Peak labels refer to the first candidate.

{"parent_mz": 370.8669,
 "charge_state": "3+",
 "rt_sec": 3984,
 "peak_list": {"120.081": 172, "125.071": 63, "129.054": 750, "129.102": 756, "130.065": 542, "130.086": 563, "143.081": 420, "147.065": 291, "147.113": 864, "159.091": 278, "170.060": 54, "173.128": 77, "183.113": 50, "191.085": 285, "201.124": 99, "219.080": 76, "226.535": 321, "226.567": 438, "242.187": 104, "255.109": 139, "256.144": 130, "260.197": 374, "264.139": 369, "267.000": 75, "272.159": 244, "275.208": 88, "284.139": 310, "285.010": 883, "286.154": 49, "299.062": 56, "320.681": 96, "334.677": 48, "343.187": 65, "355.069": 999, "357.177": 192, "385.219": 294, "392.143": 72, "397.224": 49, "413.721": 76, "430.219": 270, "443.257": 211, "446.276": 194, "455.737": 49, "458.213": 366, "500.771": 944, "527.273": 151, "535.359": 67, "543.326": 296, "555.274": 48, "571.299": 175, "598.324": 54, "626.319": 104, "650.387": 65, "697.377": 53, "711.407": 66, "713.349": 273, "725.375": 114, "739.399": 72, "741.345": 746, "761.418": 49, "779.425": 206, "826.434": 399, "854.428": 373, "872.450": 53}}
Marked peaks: [(120.081, "imm. F"), (129.102, "y1-18"), (130.086, "y1-17"), (147.113, "y1"), (173.128, "a2"), (183.113, "b2-18"), (201.124, "b2"), (275.208, "y2"), (455.737, "y7^2+"), (535.359, "y4"), (650.387, "y5"), (761.418, "y6-18"), (779.425, "y6")]
Suggested sequence: LSMEDFLKK
Reliability: good, 90%
Calculated mass: 1109.5791 Da
Error: -0.2 ppm
Explained intensity: 19%
Neutral mass: 1109.579 Da

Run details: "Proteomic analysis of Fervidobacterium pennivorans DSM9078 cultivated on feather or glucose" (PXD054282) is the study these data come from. The sample under study is from Fervidobacterium pennivorans DSM 9078. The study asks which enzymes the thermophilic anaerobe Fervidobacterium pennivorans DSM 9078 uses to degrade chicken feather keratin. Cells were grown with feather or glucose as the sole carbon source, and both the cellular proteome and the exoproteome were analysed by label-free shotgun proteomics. The protease used was trypsin. Instrument = Orbitrap Exploris 480.